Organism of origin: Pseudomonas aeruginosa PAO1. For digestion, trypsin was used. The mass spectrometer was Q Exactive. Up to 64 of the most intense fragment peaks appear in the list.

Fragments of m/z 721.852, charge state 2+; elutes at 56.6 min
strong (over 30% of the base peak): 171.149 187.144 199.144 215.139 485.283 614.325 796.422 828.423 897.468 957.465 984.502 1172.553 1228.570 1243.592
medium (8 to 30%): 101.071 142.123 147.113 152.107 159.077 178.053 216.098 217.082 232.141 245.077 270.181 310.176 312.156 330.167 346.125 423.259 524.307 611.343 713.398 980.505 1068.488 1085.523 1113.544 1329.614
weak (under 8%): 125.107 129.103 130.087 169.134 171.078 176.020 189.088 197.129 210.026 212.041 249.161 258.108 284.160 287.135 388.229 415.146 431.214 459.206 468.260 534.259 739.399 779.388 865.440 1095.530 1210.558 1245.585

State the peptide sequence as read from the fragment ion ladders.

The precursor appears at m/z 721.852 with charge 2+; its neutral mass is 1441.689 Da.

y-ion ladder, read starting at the C-terminus, from H2O plus a proton (19.018):
y1 147.113: +128.095 = K
y2 310.176: +163.063 = Y
y3 423.259: +113.083 = L/I
y4 524.307: +101.048 = T
y5 611.343: +87.036 = S
y6 739.399: +128.056 = Q
y7 796.422: +57.023 = G
y8 897.468: +101.046 = T
y9 984.502: +87.034 = S
y10 1113.544: +129.042 = E
y11 1228.570: +115.026 = D
y12 1329.614: +101.044 = T
From the final y ion to the whole peptide (MH+): 113.08 = L/I

The b ions, taken from the N-terminus, build up from a proton (1.007):
b2 215.139: +214.132 = perhaps L/I + T (order unknown)
b3 330.167: +115.028 = D
b4 459.206: +129.039 = E

Peptide matched to the spectrum: LTDESTGQSTLYK, computed mass 1441.694 Da. Caveat: nothing in these steps tells L from I.

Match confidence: firm
What each peak is:
147.113  y1+
310.176  y2+
423.259  y3+
524.307  y4+
611.343  y5+
739.399  y6+
796.422  y7+
897.468  y8+
984.502  y9+
1113.544  y10+
1228.570  y11+
1329.614  y12+
215.139  b2+
330.167  b3+
459.206  b4+
129.103  y1-H2O+
130.087  y1-NH3+
779.388  y7-NH3+
1095.530  y10-H2O+
1210.558  y11-H2O+
197.129  b2-H2O+
312.156  b3-H2O+
187.144  a2+
431.214  a4+
287.135  TGQ internal
346.125  TDE internal
101.071  immonium Q
Looks chimeric with: VVASQEDVEPGVGR/2 at m/z 721.37, with b2+ 199.144, y2+ 232.141, b3+ 270.181, y4+ 388.229, y5+ 485.283, y6+ 614.325, y7+ 713.398, y8+ 828.423, y9+ 957.465, y10+ 1085.523, y11+ 1172.553, y12+ 1243.592